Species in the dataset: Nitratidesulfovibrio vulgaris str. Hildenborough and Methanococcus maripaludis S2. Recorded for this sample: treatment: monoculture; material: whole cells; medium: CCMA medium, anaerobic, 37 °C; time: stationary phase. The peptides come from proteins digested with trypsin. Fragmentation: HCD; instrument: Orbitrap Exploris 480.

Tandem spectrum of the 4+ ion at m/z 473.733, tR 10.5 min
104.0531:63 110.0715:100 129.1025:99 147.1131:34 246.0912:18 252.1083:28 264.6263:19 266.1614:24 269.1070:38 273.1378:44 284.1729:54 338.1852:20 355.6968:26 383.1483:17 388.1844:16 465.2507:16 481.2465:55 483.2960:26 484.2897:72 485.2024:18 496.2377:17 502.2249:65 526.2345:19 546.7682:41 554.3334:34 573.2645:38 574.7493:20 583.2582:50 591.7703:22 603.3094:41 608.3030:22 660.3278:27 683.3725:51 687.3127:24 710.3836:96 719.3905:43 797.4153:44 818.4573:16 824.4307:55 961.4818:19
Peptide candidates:
1) GSKDNANLMHNPESIHK	0.99
Modifications: none
Formula: C78H126N26O27S
Theoretical neutral mass: 1890.9006 Da
Intensity explained: 77%
Cleavages seen: 11 of 16
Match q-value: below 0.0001
From protein: Anaerobic Ribonucleoside-triphosphate reductase (nrdD, Q6M0P2)
Neutral mass: 1890.903 Da
Peaks accounted for:
- immonium M, 104.05
- immonium H, 110.07
- y1-H2O+, 129.10
- y1+, 147.11
- HN internal, 252.11
- y2-H2O+, 266.16
- MH internal, 269.11
- y2+, 284.17
- SIH internal, 338.19
- y6++, 355.70
- MHN internal, 383.15
- b4+, 388.18
- y8++, 481.25
- y4+, 484.29
- b5-NH3+, 485.20
- NLMH internal, 496.24
- b5+, 502.22
- b10-NH3++, 526.23
- y9++, 546.77
- b6+, 573.26
- b11-NH3++, 583.26
- b11++, 591.77
- y10++, 603.31
- y11++, 660.33
- b7+, 687.31
- y6+, 710.38
- y7+, 824.43
- y8+, 961.48